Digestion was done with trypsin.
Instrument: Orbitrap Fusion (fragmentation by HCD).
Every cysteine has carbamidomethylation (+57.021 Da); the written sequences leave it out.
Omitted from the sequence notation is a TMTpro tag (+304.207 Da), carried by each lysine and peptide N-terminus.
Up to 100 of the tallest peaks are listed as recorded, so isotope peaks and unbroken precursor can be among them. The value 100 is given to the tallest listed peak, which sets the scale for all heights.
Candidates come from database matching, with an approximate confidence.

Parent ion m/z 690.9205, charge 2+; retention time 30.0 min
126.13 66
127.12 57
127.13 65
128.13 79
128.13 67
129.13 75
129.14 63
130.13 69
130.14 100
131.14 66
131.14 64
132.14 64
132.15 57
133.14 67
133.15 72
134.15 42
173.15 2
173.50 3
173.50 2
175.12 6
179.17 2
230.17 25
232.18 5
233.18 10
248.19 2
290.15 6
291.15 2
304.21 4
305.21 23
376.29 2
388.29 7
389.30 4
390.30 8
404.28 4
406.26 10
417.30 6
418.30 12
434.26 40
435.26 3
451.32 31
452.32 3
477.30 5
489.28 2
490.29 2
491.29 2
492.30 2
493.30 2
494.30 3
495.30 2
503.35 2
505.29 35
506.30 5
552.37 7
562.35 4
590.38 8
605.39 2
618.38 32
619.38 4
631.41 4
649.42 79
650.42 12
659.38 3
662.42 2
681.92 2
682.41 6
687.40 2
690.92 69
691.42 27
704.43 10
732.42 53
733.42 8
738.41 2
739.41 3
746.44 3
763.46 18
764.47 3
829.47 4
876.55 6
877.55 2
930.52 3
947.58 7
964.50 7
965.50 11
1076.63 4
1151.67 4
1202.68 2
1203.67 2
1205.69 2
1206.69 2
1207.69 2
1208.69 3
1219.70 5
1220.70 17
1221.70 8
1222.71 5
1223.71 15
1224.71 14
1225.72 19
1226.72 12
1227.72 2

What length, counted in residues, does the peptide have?
Residues: 7.

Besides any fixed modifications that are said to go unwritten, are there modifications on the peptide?
No, none to report.

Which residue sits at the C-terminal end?
Lysine, i.e. K.

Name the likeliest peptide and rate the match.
{"EALNPTK": 0.99}

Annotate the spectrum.
126.13 tag reporter, 127.12 tag reporter, 127.13 tag reporter, 128.13 tag reporter, 128.13 tag reporter, 129.13 tag reporter, 129.14 tag reporter, 130.13 tag reporter, 130.14 tag reporter, 131.14 tag reporter, 131.14 tag reporter, 132.14 tag reporter, 132.15 tag reporter, 133.14 tag reporter, 133.15 tag reporter, 134.15 tag reporter, 305.21 cleaved tag, 406.26 a1, 434.26 b1, 435.26 b1 iso1, 451.32 y1, 452.32 y1 iso1, 477.30 a2, 505.29 b2, 506.30 b2 iso1, 552.37 y2, 590.38 a3, 618.38 b3, 619.38 b3 iso1, 631.41 y3-H2O, 649.42 y3, 650.42 y3 iso1, 681.92 precursor-H2O++, 682.41 precursor-NH3++, 690.92 precursor++, 691.42 precursor++ iso1, 704.43 a4, 732.42 b4, 733.42 b4 iso1, 746.44 y4-NH3, 763.46 y4, 764.47 y4 iso1, 829.47 b5, 876.55 y5, 877.55 y5 iso1, 930.52 b6, 947.58 y6

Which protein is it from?
Serine/threonine-protein kinase LMTK2 (Lmtk2, D3ZBH5), residues 871 to 877.

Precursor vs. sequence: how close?
Computed m/z 690.9208, giving -0.4 ppm error.

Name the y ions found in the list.
y1, y2, y3, y4, y5 and y6.

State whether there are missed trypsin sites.
No site was missed.